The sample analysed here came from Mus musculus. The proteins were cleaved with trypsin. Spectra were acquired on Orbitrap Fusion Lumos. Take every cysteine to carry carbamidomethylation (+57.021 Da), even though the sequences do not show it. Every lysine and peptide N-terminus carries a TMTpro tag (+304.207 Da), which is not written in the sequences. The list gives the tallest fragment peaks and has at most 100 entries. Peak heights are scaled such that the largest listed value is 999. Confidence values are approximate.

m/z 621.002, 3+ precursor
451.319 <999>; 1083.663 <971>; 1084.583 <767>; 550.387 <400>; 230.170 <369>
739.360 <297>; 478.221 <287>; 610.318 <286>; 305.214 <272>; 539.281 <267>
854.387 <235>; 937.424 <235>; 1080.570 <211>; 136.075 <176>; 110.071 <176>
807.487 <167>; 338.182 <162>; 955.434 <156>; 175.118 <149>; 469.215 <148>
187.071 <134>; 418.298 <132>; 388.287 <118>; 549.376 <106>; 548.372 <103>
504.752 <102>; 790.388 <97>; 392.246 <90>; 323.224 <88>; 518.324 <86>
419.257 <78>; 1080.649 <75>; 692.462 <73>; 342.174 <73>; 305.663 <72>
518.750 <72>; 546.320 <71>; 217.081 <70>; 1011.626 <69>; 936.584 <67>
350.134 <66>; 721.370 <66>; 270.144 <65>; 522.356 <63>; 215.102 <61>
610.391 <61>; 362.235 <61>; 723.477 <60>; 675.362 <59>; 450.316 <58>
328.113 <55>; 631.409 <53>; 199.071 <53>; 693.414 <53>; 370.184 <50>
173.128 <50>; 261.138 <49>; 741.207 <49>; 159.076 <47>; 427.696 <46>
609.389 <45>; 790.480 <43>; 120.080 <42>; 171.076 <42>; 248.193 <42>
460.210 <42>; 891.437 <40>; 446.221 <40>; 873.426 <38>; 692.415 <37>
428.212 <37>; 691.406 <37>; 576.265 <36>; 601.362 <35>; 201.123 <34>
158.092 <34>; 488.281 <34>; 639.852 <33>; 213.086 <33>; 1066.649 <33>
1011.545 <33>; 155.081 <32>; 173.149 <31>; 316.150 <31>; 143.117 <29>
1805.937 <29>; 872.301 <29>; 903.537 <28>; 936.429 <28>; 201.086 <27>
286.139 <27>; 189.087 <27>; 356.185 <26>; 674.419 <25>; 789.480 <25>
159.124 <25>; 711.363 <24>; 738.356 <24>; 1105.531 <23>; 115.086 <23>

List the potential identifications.
1) SM[+15.9949]AEDTVDAAVK - almost certain, 99%

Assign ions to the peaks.
286.139 [internal VDA], 305.214 [intact tag], 316.150 [internal DTV], 392.246 [b1], 451.319 [y1], 539.281 [b2], 546.320 [b3-CH4SO], 550.387 [y2], 610.318 [b3], 675.362 [b4-CH4SO], 692.462 [y4], 711.363 [a4], 739.360 [b4], 789.480 [y5-H2O], 790.388 [b5-CH4SO], 807.487 [y5], 854.387 [b5], 891.437 [b6-CH4SO], 937.424 [b6-H2O], 955.434 [b6], 1105.531 [b8-CH4SO]

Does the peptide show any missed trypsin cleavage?
Missed sites: 0.

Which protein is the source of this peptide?
Glycerol-3-phosphate dehydrogenase, mitochondrial (Gpd2, Q64521), residues 442 to 453.